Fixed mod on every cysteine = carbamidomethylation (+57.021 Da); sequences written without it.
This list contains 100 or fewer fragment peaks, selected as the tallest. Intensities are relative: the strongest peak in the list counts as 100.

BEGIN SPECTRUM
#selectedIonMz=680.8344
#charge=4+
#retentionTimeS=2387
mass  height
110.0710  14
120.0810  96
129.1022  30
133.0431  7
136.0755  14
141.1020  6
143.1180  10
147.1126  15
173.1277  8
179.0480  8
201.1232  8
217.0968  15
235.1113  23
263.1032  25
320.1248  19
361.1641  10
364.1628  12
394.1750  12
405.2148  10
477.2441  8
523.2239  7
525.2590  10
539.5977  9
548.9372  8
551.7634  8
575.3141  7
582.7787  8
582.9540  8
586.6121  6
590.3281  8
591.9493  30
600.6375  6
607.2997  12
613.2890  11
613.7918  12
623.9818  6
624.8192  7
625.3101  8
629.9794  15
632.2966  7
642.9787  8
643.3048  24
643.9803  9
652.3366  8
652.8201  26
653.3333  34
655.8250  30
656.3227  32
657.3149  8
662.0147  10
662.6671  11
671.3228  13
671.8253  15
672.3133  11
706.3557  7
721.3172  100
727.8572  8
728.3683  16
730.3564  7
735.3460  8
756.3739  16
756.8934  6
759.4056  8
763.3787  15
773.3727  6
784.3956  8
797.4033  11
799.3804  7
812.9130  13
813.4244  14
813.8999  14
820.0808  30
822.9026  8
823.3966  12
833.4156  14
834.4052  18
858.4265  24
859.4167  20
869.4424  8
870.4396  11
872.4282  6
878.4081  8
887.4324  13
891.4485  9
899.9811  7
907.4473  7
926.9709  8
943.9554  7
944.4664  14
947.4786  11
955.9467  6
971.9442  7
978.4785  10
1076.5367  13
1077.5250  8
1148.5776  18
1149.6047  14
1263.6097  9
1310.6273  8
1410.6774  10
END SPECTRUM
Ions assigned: 147.11: y1 +K | 394.18: y3 +SC | 523.22: y4 +E | 721.32: y6 +PT | 361.16: y6^2+ | 834.41: y7 +I | 947.48: y8 +L | 1076.54: y9 +E | 607.30: y10^2+ +H | 1310.63: y11 +P | 655.83: y11^2+ | 763.38: y19^3+ | 820.08: y21^3+ +GL | 858.43: y22^3+ +D | 263.10: b2 +FD | 320.12: b3 +G | 1410.68: b12 | 822.90: b14^2+ +PH | 548.94: b14^3+ | 887.43: b15^2+ +E | 591.95: b15^3+ | 943.96: b16^2+ +L | 129.10: y1-H2O | 907.45: b8-NH3 | 813.90: b14-H2O^2+ | 878.41: b15-H2O^2+ | 235.11: a2 | 173.13: int(LS-CO) | 201.12: int(LS) | 364.16: int(PHE) | 477.24: int(PHEL) | 590.33: int(PHELI) | 110.07: Imm-H | 120.08: Imm-F | 133.04: Imm-C(cam) | 136.08: Imm-Y | 656.32: y11^2+ M+1
Potential peptides:
  FDGLSTFRSHYVPHELIPTESCK, probability 0.99
PTMs: only the fixed ones
Formula: C122H182N32O37S
Theoretical neutral mass: 2719.3064 Da
Measured neutral mass: 2719.308 Da

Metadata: Sample conditions: run type: standard. Spectra were acquired by HCD fragmentation. Source: synthetic peptides.